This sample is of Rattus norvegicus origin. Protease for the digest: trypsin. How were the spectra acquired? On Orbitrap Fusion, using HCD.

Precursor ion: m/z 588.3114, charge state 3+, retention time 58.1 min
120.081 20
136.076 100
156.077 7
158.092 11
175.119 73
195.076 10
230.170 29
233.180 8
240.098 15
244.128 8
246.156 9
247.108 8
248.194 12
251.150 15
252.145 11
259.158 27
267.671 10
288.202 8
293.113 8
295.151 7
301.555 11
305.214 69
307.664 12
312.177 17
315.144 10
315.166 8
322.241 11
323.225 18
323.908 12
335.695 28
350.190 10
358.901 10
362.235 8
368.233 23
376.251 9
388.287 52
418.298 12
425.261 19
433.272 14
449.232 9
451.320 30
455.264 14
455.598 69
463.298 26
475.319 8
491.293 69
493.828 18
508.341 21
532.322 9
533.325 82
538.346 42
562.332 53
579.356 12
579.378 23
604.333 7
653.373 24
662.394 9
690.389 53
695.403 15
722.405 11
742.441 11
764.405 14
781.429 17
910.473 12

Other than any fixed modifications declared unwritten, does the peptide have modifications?
Reportable modification: yes; a TMTpro tag on the N-terminus.

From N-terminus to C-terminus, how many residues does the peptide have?
It has 11 residues.

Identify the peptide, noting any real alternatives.
1) (tmtpro)-WAQYEQDLLHR: 99%

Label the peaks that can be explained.
136.076 [Imm-Y], 158.092 [y1-17], 175.119 [y1], 295.151 [y2-17], 305.214 [whole tag], 312.177 [y2], 425.261 [y3], 463.298 [a1], 491.293 [b1], 538.346 [y4], 562.332 [b2], 653.373 [y5], 662.394 [a3], 690.389 [b3], 764.405 [y6-17], 781.429 [y6], 910.473 [y7]

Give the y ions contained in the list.
y1, y2, y3, y4, y5, y6 and y7.

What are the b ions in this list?
b1, b2 and b3.

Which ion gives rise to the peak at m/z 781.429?
At m/z 781.429 the ion is y6, which denotes the last 6 residues (QDLLHR), charge 1+.